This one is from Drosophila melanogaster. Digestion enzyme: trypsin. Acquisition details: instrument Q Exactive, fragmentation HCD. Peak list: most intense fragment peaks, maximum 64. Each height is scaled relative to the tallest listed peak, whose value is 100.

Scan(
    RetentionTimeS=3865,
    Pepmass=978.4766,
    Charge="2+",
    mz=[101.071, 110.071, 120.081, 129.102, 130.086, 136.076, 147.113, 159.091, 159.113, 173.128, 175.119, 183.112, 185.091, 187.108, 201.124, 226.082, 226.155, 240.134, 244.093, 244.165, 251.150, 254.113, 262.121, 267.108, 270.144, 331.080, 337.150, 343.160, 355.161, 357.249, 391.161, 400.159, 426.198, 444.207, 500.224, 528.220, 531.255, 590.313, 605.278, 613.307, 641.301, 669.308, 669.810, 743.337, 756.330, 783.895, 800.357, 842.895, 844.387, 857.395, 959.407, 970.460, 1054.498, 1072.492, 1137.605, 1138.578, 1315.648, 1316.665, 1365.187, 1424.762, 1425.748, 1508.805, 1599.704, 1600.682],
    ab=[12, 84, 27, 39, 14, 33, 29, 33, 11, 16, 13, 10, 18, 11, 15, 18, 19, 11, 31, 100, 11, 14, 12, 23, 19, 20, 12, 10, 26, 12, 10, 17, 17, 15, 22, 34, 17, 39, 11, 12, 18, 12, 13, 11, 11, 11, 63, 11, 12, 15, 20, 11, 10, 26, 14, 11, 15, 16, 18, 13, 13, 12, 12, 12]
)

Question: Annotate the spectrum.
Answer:
244.165 → y2
110.071 → imm H
800.357 → b13^2
129.102 → y1-H2O
528.220 → b4
147.113 → y1
120.081 → imm F
500.224 → a4
226.155 → y2-H2O
641.301 → b5
400.159 → internal HFD
1315.648 → y11
130.086 → y1-NH3
669.810 → b11^2 13C
669.308 → b11^2
262.121 → b2
1599.704 → b13
613.307 → a5
357.249 → y3
756.330 → b6
970.460 → b8
391.161 → b3

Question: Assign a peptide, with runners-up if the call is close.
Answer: FNEHLDTLTEHFDIPK
Match confidence: confident, 99%

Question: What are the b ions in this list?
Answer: b2, b3, b4, b5, b6, b8, b11 and b13.

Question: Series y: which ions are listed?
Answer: y1, y2, y3 and y11.